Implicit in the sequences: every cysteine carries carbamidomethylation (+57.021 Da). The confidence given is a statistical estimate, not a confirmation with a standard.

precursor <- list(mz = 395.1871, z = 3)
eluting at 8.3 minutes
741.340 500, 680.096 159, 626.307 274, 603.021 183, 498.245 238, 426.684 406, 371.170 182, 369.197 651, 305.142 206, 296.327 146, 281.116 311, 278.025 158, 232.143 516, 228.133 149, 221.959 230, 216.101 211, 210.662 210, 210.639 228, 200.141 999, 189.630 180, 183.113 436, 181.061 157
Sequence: NLSQDQEHGR
Probability: 99%
Molecular formula: C46H74N18O19 | Calculated mass: 1182.5378 Da | Error: +1.4 ppm | Matched intensity: 64% | Cleavages seen: 6 of 9 | Order not shown by the fragments: N1-L2, S3-Q4, G9-R10
Fragment assignments:
ion	m/z
a2	200.141
internal SQ	216.101
b2	228.133
y2	232.143
y5-NH3^2	305.142
y3	369.197
y6^2	371.170
y7-NH3^2	426.684
y4	498.245
y5	626.307
y6	741.340

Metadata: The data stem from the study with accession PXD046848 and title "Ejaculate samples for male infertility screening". Species: Homo sapiens. Sample conditions: material: whole ejaculate; clinical group: healthy normozoospermic fertile. Proteolysis: trypsin. The measurements were made on Q Exactive HF.